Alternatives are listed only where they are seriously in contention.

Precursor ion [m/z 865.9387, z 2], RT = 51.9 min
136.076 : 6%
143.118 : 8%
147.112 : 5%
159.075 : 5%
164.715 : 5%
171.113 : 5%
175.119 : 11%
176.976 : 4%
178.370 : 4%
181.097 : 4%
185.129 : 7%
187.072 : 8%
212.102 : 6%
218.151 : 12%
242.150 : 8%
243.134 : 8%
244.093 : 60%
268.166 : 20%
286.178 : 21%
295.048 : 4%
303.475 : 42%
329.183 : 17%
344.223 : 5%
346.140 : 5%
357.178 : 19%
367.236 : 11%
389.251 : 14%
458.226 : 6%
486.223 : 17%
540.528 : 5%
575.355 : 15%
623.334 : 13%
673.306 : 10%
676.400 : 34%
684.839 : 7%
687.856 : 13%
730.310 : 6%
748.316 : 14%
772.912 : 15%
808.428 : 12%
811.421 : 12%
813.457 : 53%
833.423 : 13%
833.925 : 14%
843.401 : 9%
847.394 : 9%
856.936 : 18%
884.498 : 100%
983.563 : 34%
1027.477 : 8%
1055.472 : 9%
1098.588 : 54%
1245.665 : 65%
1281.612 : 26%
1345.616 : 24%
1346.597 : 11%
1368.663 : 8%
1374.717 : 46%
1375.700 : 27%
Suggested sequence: DAGLEFDVAHTSVLTR (prob. 0.99)
Molecular formula: C75H119N21O26
Explained intensity: 67%
Backbone bonds with an ion: 13 of 15
Observed mass: 1729.863 Da
What each peak is: 143.12 GL-CO internal; 159.08 a2; 171.11 GL internal; 175.12 y1; 187.07 b2; 242.15 AGL internal; 243.13 LE internal; 244.09 b3; 329.18 a4; 357.18 b4; 389.25 y3; 458.23 a5; 486.22 b5; 575.36 y5; 623.33 y11²⁺; 676.40 y6; 687.86 y12²⁺; 730.31 b7-H2O; 748.32 b7; 772.91 y14²⁺; 808.43 y15²⁺; 813.46 y7; 847.39 b8; 856.94 precursor-H2O²⁺; 884.50 y8; 983.56 y9; 1055.47 b10; 1098.59 y10; 1245.67 y11; 1374.72 y12

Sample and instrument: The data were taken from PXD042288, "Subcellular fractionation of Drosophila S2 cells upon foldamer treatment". organism=Drosophila melanogaster. Conditions of this sample: material: cultured cells; medium: Schneider's Drosophila medium; time: 48 h. The peptides come from proteins digested with trypsin. The instrument was Q Exactive HF, and the fragmentation method was HCD.